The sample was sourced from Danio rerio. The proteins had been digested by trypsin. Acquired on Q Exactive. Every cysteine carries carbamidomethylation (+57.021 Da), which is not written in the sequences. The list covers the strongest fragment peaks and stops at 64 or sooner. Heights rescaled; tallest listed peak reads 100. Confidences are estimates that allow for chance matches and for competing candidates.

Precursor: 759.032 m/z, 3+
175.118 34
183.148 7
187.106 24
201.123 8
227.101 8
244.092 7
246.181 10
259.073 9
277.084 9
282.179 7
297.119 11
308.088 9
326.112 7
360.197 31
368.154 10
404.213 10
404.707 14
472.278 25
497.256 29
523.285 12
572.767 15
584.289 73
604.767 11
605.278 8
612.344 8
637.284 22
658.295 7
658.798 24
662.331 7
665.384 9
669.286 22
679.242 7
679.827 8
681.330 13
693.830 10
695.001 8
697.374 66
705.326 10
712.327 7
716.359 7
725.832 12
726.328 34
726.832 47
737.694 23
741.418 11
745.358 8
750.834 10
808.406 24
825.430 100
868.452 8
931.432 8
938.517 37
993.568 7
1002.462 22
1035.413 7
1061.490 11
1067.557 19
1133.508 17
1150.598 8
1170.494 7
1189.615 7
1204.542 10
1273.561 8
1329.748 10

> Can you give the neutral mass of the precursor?
2274.074 Da, i.e. (m/z − 1.00728) × 3.

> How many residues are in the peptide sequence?
19 residues in total.

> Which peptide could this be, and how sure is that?
KKM(ox)EGDLNEM(ox)EIQLSHANR
Certainty: confident

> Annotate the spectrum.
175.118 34 y1
183.148 7 unknown
187.106 24 unknown
201.123 8 internal LS
227.101 8 unknown
244.092 7 internal NE
246.181 10 unknown
259.073 9 internal M(ox)E-H2O
277.084 9 internal M(ox)E
282.179 7 unknown
297.119 11 unknown
308.088 9 unknown
326.112 7 unknown
360.197 31 y3
368.154 10 unknown
404.213 10 y7-H2O^2
404.707 14 y7-NH3^2
472.278 25 unknown
497.256 29 y4
523.285 12 unknown
572.767 15 unknown
584.289 73 y5
604.767 11 b10^2
605.278 8 unknown
612.344 8 unknown
637.284 22 unknown
658.295 7 unknown
658.798 24 unknown
662.331 7 unknown
665.384 9 unknown
669.286 22 b11^2
679.242 7 unknown
679.827 8 unknown
681.330 13 unknown
693.830 10 unknown
695.001 8 unknown
697.374 66 y6
705.326 10 b6
712.327 7 unknown
716.359 7 unknown
725.832 12 b12^2
726.328 34 unknown
726.832 47 unknown
737.694 23 p-CH4SO^3
741.418 11 unknown
745.358 8 unknown
750.834 10 unknown
808.406 24 y7-NH3
825.430 100 y7
868.452 8 b8-CH4SO
931.432 8 unknown
938.517 37 y8
993.568 7 unknown
1002.462 22 unknown
1035.413 7 unknown
1061.490 11 b9
1067.557 19 y9
1133.508 17 unknown
1150.598 8 y10-CH4SO
1170.494 7 unknown
1189.615 7 unknown
1204.542 10 unknown
1273.561 8 unknown
1329.748 10 unknown

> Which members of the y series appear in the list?
y1, y3, y4, y5, y6, y7, y8 and y9.

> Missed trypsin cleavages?
2 found, after K1 and K2.

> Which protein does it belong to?
Myosin heavy chain, fast skeletal muscle (zgc:66156, A0AB32TF38), residues 1619 to 1637 (shared; other genes: 10).